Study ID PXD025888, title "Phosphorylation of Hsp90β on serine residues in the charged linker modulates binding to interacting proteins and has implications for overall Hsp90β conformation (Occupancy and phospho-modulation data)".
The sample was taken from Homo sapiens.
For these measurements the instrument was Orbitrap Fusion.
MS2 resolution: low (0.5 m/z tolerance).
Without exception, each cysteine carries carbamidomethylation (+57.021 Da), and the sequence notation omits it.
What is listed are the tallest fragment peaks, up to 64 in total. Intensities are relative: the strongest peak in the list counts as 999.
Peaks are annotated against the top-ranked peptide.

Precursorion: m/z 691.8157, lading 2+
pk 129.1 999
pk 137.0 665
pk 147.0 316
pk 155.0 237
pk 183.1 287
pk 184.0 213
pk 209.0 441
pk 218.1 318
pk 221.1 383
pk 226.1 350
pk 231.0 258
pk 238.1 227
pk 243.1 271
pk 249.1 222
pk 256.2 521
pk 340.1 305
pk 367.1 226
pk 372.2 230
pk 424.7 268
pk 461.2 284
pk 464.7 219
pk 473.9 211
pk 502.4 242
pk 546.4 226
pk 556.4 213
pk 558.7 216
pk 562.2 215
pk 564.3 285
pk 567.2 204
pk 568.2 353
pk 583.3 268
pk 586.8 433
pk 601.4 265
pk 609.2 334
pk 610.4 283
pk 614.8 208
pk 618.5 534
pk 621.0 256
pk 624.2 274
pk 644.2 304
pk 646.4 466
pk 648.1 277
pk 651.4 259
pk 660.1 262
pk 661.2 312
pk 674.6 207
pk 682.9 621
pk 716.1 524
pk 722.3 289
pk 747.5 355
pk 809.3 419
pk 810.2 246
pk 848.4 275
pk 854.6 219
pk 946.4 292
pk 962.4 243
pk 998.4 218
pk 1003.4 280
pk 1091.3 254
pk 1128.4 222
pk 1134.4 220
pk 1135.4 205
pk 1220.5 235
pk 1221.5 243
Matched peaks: 155.0 is y1 | 256.2 is y2 | 722.3 is y6 | 809.3 is y7 | 946.4 is y8 | 473.9 is y8^2 | 1003.4 is y9 | 502.4 is y9^2 | 1134.4 is y10 | 568.2 is y10^2 | 618.5 is y11^2 | 249.1 is b2 | 661.2 is b6 | 998.4 is b9 | 564.3 is b10^2 | 614.8 is b11^2 | 137.0 is y1-H2O | 238.1 is y2-H2O | 231.0 is b2-H2O | 221.1 is a2 | 367.1 is y3-H2O or b7^2 | 682.9 is precursor-H2O^2 | 810.2 is y7 iso1
Interpretation: FTMGHSAHEETK[+8.0142] (99%)
Modified residues: a heavy SILAC label on K12
Elemental formula: C52[13C]6H87N15[15N]2O20S
Precursor mass error: -0.5 ppm
Explained intensity: 38%
Protein: Spectrin alpha chain, erythrocytic 1 (SPTA1, P02549)
Residues: 119-130
Species: Homo sapiens
Observed mass: 1381.617 Da
Residues whose order the peaks leave open: A7-E9